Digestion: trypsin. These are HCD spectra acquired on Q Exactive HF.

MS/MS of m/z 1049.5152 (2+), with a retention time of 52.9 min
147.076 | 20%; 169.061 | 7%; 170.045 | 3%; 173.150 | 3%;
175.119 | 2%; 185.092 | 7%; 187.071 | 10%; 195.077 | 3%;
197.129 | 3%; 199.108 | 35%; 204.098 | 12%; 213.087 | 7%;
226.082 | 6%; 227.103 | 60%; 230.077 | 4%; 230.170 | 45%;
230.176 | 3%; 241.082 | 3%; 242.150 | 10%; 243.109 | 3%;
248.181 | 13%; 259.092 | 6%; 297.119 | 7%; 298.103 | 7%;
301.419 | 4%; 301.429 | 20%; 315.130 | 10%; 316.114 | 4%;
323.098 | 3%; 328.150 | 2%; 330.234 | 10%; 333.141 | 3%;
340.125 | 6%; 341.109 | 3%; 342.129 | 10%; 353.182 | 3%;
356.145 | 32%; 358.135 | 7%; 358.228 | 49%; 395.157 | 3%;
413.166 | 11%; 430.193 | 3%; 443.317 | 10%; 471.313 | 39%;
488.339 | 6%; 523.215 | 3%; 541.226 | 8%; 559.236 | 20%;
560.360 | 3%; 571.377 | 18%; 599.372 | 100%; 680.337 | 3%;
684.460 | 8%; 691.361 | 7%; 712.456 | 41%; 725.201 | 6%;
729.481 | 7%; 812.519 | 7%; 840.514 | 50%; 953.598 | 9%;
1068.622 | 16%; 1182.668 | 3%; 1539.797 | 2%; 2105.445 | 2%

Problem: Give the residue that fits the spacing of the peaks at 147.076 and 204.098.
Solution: A gap of 57.022 fits glycine (G), residue mass 57.021.

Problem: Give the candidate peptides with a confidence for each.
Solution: (+229.16)-QLQIQIDNQNDPEEGQ [0.99]

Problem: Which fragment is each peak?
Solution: y1+ at 147.076 | int. DP-CO at 185.092 | y2-NH3+ at 187.071 | int. PE-CO at 199.108 | y2+ at 204.098 | int. DP at 213.087 | int. PE at 227.103 | int. DN at 230.077 | cleaved tag at 230.170 | int. EE-H2O at 241.082 | int. LQ at 242.150 | int. NQ at 243.109 | int. EE at 259.092 | y3-H2O+ at 315.130 | y3-NH3+ at 316.114 | a1+ at 330.234 | y3+ at 333.141 | int. DPE at 342.129 | int. PEE at 356.145 | int. DNQ at 358.135 | b1+ at 358.228 | int. PEEG at 413.166 | a2+ at 443.317 | b2+ at 471.313 | y5-H2O+ at 541.226 | y5+ at 559.236 | a3+ at 571.377 | b3+ at 599.372 | a4+ at 684.460 | b4+ at 712.456 | a5+ at 812.519 | b5+ at 840.514 | b6+ at 953.598 | b7+ at 1068.622 | b8+ at 1182.668 | b11+ at 1539.797

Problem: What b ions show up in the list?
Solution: b1, b2, b3, b4, b5, b6, b7, b8 and b11.

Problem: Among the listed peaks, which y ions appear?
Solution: y1, y2, y3 and y5.

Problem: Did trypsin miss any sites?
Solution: Count: 0.

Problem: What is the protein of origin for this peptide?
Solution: G-protein coupled receptor-associated sorting protein 2 (Gprasp2, Q8BUY8), residues 811 to 826.